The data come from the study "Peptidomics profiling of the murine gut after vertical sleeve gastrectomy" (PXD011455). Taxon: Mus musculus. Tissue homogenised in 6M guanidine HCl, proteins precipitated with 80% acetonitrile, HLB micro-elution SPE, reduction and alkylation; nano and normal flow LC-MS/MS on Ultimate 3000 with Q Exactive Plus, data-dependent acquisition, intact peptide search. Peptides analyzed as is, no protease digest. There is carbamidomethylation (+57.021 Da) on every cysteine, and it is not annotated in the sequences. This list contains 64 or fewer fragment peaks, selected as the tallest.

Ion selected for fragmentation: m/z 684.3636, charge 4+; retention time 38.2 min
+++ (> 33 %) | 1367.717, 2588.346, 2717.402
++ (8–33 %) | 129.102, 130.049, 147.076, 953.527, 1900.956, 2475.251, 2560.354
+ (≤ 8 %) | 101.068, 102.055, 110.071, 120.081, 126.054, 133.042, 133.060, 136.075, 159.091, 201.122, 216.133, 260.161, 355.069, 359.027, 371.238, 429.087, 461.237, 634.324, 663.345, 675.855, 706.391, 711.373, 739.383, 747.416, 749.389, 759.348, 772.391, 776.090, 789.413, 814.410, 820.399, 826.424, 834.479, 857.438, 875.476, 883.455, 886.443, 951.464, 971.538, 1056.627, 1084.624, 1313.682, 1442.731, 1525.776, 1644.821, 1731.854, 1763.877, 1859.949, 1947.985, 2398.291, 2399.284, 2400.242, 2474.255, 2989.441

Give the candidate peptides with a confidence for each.
ALRYTTKHLNDETTSKQIRSMLQ (confident, 99%)

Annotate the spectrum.
mz,ion
147.076,y1 +Q
260.161,y2 +L
634.324,y5 +RSM
747.416,y6 +I
875.476,y7 +Q
711.373,y12²⁺
1763.877,y15 +LND
1900.956,y16 +H
706.391,b6
834.479,b7 +K
971.538,b8 +H
1084.624,b9 +L
1313.682,b11 +ND
1442.731,b12 +E
772.391,b13²⁺ +T
1644.821,b14 +T
1731.854,b15 +S
1859.949,b16 +K
663.345,b17³⁺ +Q
2475.251,b21
2588.346,b22 +L
130.049,y1-NH3
953.527,b8-H2O
1525.776,b13-H2O
814.410,b14-NH3²⁺
857.438,b15-H2O²⁺
1056.627,a9
2560.354,a22
1367.717,parent²⁺
216.133,SK internal
102.055,imm. E
110.071,imm. H
136.075,imm. Y

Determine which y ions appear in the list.
y1, y2, y5, y6, y7, y12, y15 and y16.

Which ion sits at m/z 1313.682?
For m/z 1313.682, the assignment is b11: the first 11 residues (ALRYTTKHLND), charge 1+.

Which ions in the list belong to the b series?
b6, b7, b8, b9, b11, b12, b13, b14, b15, b16, b17, b21 and b22.

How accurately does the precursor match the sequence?
The error is +0.8 ppm relative to the theoretical m/z of 684.3631.